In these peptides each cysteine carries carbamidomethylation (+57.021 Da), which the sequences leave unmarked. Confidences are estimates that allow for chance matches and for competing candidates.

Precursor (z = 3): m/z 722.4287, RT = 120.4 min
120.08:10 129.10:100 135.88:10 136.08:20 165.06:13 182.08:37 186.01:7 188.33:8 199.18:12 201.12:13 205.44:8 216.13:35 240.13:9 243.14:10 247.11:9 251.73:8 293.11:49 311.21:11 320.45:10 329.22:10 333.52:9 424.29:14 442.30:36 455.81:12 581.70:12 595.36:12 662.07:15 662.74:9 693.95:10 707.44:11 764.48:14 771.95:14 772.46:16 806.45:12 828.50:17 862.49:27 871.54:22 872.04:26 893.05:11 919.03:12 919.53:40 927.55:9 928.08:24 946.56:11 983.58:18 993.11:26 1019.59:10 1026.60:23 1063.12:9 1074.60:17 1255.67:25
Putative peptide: LSKIIQKVFASRKELLEY (high, 90%)
PTMs: none
Calculated mass: 2164.2620 Da
Mass error: +1.1 ppm
Matched intensity: 41%
Backbone bonds with an ion: 8 of 17
Peak assignments: y1 +Y (182.08), y10 (1255.67), y14++ (862.49), y15++ +I (919.03), y17++ +SK (1026.60), b2 +LS (201.12), b3 +K (329.22), b4 +I (442.30), b8++ (455.81), b15++ (871.54), b16++ +L (928.08), y2-H2O (293.11), b3-H2O (311.21), b4-H2O (424.29), immonium F (120.08), immonium Y (136.08), b15++ M+1 (872.04)

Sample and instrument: Protein digestion was performed with Asp-N. The instrument in this experiment was Orbitrap Exploris 480; ions were fragmented by HCD.